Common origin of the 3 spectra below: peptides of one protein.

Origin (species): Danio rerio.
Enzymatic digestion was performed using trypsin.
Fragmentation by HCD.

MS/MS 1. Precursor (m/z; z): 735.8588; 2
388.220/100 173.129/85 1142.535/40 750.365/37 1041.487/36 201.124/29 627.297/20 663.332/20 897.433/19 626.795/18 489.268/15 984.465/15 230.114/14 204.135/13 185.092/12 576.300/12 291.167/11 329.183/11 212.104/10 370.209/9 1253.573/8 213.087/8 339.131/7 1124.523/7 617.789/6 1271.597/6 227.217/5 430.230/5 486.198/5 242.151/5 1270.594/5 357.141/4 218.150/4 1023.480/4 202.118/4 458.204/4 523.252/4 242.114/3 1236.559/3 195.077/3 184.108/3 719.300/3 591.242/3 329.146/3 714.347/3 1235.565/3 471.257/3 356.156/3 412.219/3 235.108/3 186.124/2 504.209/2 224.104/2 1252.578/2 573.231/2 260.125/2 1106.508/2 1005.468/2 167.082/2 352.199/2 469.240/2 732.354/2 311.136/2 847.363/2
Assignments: y2 (204.135), y3 (291.167), y4 (388.220), y5 (489.268), y6 (576.300), y7 (663.332), y8 (750.365), y9 (897.433), y10 (984.465), y11 (1041.487), y12 (1142.535), y13 (1270.594), b2 (201.124), b3 (329.183), b4 (430.230), y2-H2O (186.124), y4-H2O (370.209), y5-H2O (471.257), y8-H2O (732.354), y11-H2O (1023.480), y12-H2O (1124.523), y13-H2O (1252.578), y13-NH3 (1253.573), y13-H2O(2+) (626.795), b4-H2O (412.219), b5-H2O (469.240), a2 (173.129), PS-H2O internal (167.082), PS internal (185.092), QT-CO internal (202.118), QT-H2O internal (212.104), PSG-H2O internal (224.104), QT internal (230.114), SF internal (235.108), PSG internal (242.114), LQ internal (242.151), y13-H2O(2+) iso1 (627.297), y13 iso1 (1271.597)
Best match: SLQTGSFSSSTPSGK (0.99)

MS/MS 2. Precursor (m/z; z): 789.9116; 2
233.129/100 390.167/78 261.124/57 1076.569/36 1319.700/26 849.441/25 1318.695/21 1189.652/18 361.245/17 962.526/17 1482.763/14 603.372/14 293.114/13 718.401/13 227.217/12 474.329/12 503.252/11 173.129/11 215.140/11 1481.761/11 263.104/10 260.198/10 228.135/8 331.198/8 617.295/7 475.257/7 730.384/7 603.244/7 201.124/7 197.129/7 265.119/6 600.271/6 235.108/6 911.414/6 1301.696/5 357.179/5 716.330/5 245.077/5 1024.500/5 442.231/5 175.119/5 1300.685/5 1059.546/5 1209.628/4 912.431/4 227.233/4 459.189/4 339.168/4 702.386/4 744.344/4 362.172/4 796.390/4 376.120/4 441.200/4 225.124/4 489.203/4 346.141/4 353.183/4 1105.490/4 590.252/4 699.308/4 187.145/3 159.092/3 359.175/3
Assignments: y2 (260.198), y3 (361.245), y4 (474.329), y5 (603.372), y6 (718.401), y7 (849.441), y8 (962.526), y9 (1076.569), y10 (1189.652), y11 (1318.695), y12 (1481.761), b2 (261.124), b3 (390.167), b4 (503.252), b5 (617.295), b6 (730.384), b9 (1105.490), y9-NH3 (1059.546), y11-H2O (1300.685), b5-NH3 (600.271), a2 (233.129), a3 (362.172), a4 (475.257), a6 (702.386), LT-CO internal (187.145), LT-H2O internal (197.129), LT internal (215.140), IN internal (228.135), DE internal (245.077), YE-CO internal (265.119), YE internal (293.114), EIN-H2O internal (339.168), EIN internal (357.179), NLM internal (359.175), MDE internal (376.120), LMDE internal (489.203), y11-H2O iso1 (1301.696), y11 iso1 (1319.700), y12 iso1 (1482.763)
Best match: PYEINLMDELTLK (0.99)

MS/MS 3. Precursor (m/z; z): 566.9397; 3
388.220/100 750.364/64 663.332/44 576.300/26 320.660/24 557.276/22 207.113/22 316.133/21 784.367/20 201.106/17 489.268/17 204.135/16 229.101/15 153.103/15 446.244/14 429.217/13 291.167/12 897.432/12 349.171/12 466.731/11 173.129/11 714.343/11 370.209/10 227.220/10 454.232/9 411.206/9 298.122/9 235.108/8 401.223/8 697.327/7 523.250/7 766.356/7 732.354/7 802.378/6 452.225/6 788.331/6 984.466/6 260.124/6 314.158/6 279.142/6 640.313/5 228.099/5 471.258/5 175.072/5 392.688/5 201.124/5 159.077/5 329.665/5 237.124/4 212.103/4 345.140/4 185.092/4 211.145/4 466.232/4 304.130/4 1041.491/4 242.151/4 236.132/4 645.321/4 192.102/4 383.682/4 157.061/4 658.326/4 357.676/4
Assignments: y2 (204.135), y3 (291.167), y4 (388.220), y5 (489.268), y6 (576.300), y7 (663.332), y8 (750.364), y9 (897.432), y10 (984.466), y11 (1041.491), b2 (229.101), b3 (316.133), b4 (429.217), b5 (557.276), b6 (658.326), b8 (802.378), y4-H2O (370.209), y5-H2O (471.258), y5-H2O(2+) (236.132), y7-H2O (645.321), y8-H2O (732.354), b3-H2O (298.122), b4-H2O (411.206), b6-H2O (640.313), b8-H2O (784.367), a2 (201.106), a4 (401.223), SS-H2O internal (157.061), TG internal (159.077), SL-CO internal (173.129), SS internal (175.072), PS internal (185.092), SL internal (201.124), SF-CO internal (207.113), SF internal (235.108), LQ internal (242.151)
Best match: PMSLQTGSFSSSTPSGK (0.99)

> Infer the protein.
RNA helicase (ddx61, E7F1G8).

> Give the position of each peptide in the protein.
PMSLQTGSFSSSTPSGK (24-40), SLQTGSFSSSTPSGK (26-40), PYEINLMDELTLK (287-299).

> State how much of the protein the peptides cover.
6%, that is 30 of 483 residues.